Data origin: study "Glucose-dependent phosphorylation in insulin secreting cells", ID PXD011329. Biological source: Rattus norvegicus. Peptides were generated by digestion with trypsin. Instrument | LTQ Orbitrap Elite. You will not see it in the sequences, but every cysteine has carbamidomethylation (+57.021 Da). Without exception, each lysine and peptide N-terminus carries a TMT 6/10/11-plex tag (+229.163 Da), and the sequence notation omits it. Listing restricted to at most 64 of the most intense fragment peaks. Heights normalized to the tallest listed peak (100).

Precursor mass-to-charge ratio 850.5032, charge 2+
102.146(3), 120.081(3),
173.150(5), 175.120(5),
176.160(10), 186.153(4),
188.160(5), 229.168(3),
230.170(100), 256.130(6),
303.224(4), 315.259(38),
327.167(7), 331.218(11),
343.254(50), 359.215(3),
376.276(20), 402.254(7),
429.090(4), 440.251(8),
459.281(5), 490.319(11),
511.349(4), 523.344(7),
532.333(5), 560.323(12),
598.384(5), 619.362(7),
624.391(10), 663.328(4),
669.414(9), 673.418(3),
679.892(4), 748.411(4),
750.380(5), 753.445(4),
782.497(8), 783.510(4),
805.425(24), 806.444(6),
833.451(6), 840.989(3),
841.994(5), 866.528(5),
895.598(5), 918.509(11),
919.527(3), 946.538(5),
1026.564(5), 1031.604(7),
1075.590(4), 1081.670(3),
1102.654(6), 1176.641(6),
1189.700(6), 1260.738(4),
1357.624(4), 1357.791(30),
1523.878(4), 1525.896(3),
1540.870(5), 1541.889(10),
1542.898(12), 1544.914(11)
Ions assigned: 376.28 [y1 +K] | 490.32 [y2 +N] | 619.36 [y3 +E] | 748.41 [y4 +E] | 805.43 [y5 +G] | 918.51 [y6 +L] | 1031.60 [y7 +L] | 343.25 [b1 +L] | 511.35 [b3 +PA] | 598.38 [b4 +S] | 669.41 [b5 +A] | 782.50 [b6 +L] | 315.26 [a1] | 841.99 [prec-NH3^2] | 256.13 [internal-PAS] | 327.17 [internal-PASA] | 440.25 [internal-PASAL] | 230.17 [intact tag]
Proposed peptides: {"LPASALLGEENK": "firm, 99%"}
Theoretical neutral mass: 1698.9922 Da; Backbone bonds with an ion: 10 of 11; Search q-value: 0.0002; Protein: Long-chain specific acyl-CoA dehydrogenase, mitochondrial (Acadl, P15650); Position in protein: 268-279; Organism: Rattus norvegicus; Order taken from the database: P2-A3